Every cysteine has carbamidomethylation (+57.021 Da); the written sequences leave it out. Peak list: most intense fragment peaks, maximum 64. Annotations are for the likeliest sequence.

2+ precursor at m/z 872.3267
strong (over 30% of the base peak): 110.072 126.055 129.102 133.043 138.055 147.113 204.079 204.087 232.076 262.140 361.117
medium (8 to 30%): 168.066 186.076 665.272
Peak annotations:
110.07: imm. H
129.10: y1-H2O
133.04: a1
147.11: y1
204.08: a2
232.08: b2
262.14: y2
361.12: b3
Leading candidate: CAEESCFM[+15.9949]HQADDK
Reliability: 90%
Modified residues: oxidation on M8
Elemental formula: C68H102N20O28S3
Bond coverage: 4 of 13
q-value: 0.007
Protein match: Complement C3 (C3, A0A9L0RG95)
Protein positions: 1586-1599
Precursor neutral mass: 1742.639 Da
Order not fixed by the main ion series: C1-A2, E4-D12

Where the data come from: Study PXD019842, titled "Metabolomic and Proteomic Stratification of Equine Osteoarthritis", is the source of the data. The sample was obtained from Equus caballus. Experimental condition: material: synovial fluid; extract: ProteoMiner depleted. The proteins had been digested by trypsin. MS used: Q Exactive.